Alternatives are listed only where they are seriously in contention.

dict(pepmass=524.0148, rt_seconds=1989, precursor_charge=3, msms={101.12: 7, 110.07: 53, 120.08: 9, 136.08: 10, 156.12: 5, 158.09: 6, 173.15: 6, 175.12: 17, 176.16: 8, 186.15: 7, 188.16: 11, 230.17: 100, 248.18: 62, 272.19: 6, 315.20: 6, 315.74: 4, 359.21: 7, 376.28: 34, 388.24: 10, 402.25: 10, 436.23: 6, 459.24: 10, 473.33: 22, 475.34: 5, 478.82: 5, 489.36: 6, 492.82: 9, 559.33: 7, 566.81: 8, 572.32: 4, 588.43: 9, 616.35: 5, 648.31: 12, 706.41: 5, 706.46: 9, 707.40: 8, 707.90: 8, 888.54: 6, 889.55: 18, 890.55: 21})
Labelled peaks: y1 +K(+229.16) = 376.28 | y2 +P = 473.33 | b5 2+ = 492.82 | intact tag = 230.17
Proposed peptide: (+229.16)-K(+229.16)APTQLPK(+229.16) - good
Mods: a TMT 6/10/11-plex tag on the N-terminus, a TMT 6/10/11-plex tag on K1 and a TMT 6/10/11-plex tag on K8
Monoisotopic mass: 1569.0222 Da
Precursor mass error: +0.2 ppm
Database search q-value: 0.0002
From protein: phosphoenolpyruvate carboxykinase (GTP) (pck2, A0A669B557)
Location: 518-525
Order taken from the database: K1-Q5

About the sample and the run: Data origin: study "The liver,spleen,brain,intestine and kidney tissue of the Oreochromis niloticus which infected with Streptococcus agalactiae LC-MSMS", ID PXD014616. The sample material stems from Oreochromis niloticus niloticus. Nile tilapia were infected with a virulent Streptococcus agalactiae strain (HN016) or its attenuated passage-derived strain (YM001), alongside uninfected controls, to study how the pathogen causes acute meningitis. Host tissues were analysed by TMT-labelled quantitative proteomics with high-pH peptide fractionation. Peptides were produced with trypsin as the protease. Acquired on Q Exactive with HCD.